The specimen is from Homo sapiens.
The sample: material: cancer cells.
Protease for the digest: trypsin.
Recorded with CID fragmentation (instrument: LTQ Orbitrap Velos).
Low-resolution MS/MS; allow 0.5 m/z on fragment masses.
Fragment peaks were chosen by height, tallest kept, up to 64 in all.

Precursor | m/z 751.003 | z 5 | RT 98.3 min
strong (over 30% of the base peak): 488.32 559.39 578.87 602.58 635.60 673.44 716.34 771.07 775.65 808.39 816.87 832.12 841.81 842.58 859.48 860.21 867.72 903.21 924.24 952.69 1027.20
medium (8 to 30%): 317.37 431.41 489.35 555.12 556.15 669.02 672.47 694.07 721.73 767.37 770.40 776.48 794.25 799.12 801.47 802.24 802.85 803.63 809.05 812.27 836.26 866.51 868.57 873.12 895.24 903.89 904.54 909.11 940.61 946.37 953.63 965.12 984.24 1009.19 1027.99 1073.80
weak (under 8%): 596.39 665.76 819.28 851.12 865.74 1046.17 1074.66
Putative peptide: KGNYSERVGAGAPVYLAAVLEYLTAEILELAGNAAR picked at isotope +1 0.90
Modified residues: none
Monoisotopic mass: 3748.9788 Da
Share of listed intensity explained: 50%
Backbone bonds with an ion: 16 of 35
Peaks accounted for: 317.37 -> y3; 431.41 -> y4; 488.32 -> y5; 489.35 -> y5 isotope; 559.39 -> y6; 602.58 -> b18+++; 672.47 -> y7; 673.44 -> b20+++; 694.07 -> b14++; 716.34 -> b21+++; 721.73 -> y14++; 775.65 -> b15++; 801.47 -> y8; 808.39 -> b23+++; 832.12 -> b16++; 865.74 -> b25+++; 867.72 -> b17++ or y16++; 903.21 -> b18++; 924.24 -> y17++; 952.69 -> b19++; 984.24 -> b28+++; 1009.19 -> y19++ or b20++; 1027.20 -> b29+++; 1073.80 -> b21++